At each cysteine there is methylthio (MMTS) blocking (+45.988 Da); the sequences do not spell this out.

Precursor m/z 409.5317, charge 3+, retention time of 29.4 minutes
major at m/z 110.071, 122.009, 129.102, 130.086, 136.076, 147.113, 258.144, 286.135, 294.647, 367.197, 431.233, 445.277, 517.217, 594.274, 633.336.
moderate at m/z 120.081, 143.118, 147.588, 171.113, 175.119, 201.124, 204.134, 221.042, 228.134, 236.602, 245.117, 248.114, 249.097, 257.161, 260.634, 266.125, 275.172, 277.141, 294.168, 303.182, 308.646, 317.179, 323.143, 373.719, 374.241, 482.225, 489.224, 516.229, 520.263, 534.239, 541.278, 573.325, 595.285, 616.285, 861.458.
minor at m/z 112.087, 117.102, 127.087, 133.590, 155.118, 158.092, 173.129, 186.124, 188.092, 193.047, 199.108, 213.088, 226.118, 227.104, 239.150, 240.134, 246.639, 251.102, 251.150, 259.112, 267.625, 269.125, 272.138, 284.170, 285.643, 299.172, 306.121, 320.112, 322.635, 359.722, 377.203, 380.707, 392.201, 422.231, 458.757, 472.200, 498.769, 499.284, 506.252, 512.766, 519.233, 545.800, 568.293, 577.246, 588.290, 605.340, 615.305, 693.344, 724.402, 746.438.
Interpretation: QHGPNVCAVQK (secure, 99%)
Elemental formula: C50H83N17O15S2
Theoretical neutral mass: 1225.5696 Da
Matched intensity: 42%
Bond coverage: 8 of 10
Protein match: Transforming growth factor-beta-induced protein ig-h3 (Tgfbi, D4A8G5)
Position in protein: 43-53
Protein's organism: Rattus norvegicus
Order taken from the database: Q1-H2, P4-N5
Peak labels:
594.274	y5
129.102	y1-H2O
445.277	y4
147.113	y1
517.217	b5-NH3
258.144	y2-NH3
110.071	imm H
130.086	y1-NH3
534.239	b5
275.172	y2
374.241	y3
516.229	b5-H2O
257.161	y2-H2O
308.646	b6-NH3++
249.097	b2-NH3
616.285	b6-NH3
323.143	b3
248.114	b2-H2O
266.125	b2
267.625	b5++
615.305	b6-H2O
320.112	VCA internal
306.121	b3-NH3
269.125	GPN internal
259.112	b5-NH3++
693.344	y6
299.172	AVQ internal
577.246	y5-NH3
Probably mixed in: HRPELIDYGK [z=3] - y2 204.134, b2 294.168, y3 367.197, y4 482.225, b4 520.263, b7 861.458

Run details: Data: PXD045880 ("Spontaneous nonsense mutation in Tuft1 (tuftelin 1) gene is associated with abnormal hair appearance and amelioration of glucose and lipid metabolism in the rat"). The sample originates from Rattus norvegicus. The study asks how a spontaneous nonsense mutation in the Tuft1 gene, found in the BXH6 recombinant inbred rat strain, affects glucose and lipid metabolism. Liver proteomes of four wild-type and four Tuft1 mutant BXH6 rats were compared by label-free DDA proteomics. Experimental condition: strain: BXH6 recombinant inbred; material: liver; genotype: Tuft1 nonsense mutant. The protease here was trypsin. For these measurements the instrument was Orbitrap Exploris 480 and fragmentation was done by HCD.